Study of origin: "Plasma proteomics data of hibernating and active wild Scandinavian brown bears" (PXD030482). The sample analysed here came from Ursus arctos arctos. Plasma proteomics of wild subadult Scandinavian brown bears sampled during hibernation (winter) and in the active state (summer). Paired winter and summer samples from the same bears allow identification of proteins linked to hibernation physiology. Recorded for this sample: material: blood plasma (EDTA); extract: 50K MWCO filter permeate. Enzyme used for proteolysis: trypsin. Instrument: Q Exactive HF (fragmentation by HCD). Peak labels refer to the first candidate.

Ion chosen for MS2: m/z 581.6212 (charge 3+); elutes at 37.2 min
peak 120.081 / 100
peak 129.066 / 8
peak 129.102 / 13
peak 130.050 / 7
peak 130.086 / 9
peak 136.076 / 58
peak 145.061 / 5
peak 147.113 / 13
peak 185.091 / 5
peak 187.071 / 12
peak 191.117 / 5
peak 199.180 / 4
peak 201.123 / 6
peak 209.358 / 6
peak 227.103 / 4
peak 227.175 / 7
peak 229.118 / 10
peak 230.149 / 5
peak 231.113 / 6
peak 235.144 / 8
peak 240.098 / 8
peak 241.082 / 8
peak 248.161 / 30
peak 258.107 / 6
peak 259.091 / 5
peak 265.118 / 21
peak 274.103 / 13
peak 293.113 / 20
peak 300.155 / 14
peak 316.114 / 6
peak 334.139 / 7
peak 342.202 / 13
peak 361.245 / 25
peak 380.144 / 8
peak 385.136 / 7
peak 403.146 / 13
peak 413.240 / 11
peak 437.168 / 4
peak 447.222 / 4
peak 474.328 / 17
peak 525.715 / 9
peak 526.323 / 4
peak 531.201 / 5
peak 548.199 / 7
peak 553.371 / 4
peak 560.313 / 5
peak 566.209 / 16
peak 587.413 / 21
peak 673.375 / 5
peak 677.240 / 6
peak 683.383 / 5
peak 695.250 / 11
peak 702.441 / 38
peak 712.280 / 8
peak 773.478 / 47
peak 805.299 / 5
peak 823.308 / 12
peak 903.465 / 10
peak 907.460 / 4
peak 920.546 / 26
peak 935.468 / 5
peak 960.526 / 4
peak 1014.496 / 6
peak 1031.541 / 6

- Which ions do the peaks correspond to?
  y1 +K (147.113), y2 +T (248.161), y3 +L (361.245), y4 +L (474.328), y5 +L (587.413), y6 +D (702.441), y7 +A (773.478), y8 +F (920.546), b2 +YE (293.113), b3 +S (380.144), b4 +G (437.168), b5 +E (566.209), b6 +E (695.250), b7 +Q (823.308), y1-H2O (129.102), y1-NH3 (130.086), y2-H2O (230.149), b5-H2O (548.199), b6-H2O (677.240), b7-H2O (805.299), a2 (265.118), internal-SG (145.061), internal-GE (187.071), internal-LL-CO (199.180), internal-DL-CO (201.123), internal-LL (227.175), internal-DL (229.118), internal-EQ-H2O (240.098), internal-EE-H2O (241.082), internal-EQ (258.107), internal-EE (259.091), internal-ESG (274.103), internal-ADL (300.155), internal-GEE (316.114), internal-FAD (334.139), internal-DLL (342.202), internal-ESGE (403.146), internal-ADLL (413.240), internal-FADL (447.222), imm. F (120.081), imm. Y (136.076)

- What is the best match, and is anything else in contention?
    YESGEEQFADLLLTK | confident

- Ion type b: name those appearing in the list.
  b2, b3, b4, b5, b6 and b7.

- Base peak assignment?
  The annotation at m/z 120.081 is imm. F, which stands for the immonium ion of phenylalanine.